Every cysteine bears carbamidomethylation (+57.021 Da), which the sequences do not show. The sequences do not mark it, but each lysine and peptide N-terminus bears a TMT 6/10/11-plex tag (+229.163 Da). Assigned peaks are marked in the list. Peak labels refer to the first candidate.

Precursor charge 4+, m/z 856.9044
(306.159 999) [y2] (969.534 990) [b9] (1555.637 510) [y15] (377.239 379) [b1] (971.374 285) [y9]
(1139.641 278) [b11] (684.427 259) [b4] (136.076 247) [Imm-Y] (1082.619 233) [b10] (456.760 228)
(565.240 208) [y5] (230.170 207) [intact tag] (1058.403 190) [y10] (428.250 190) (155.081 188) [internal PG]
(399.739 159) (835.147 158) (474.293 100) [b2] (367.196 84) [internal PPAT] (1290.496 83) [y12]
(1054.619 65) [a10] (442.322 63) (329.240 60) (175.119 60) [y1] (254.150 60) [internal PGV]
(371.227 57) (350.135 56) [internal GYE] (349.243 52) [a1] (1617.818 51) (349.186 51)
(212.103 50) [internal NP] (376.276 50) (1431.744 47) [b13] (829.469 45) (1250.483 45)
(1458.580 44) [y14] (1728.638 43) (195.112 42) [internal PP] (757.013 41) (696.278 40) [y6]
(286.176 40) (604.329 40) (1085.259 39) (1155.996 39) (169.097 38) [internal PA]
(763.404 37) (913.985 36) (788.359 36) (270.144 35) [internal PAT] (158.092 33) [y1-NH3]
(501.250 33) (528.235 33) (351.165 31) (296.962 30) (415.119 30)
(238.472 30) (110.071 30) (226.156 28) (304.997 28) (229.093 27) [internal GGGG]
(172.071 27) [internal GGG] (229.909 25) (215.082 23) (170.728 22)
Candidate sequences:
1. FPPLGGGGGIGYEANPGVPPATMSGSMMGSDMR (0.99)
Chemical formula: C144[13C]4H231N38[15N]O46S4; Theoretical neutral mass: 3423.5923 Da; Mass error: -1.1 ppm; Matched intensity: 76%; Bond coverage: 16 of 32; Order not fixed by the main ion series: P3-L4, Y12-E13, A14-V18, P20-A21, T22-M23, G25-M27, G29-D31

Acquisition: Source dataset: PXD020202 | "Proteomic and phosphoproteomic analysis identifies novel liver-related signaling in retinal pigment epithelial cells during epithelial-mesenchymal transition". Taxon: Homo sapiens. Recorded for this sample: strain: hiPSC-derived retinal pigment epithelium (from IMR-90 fibroblast iPSCs); material: cells. The digestion used trypsin. These spectra were measured on Q Exactive. The software merged each recognised isotope cluster into one peak at charge 1.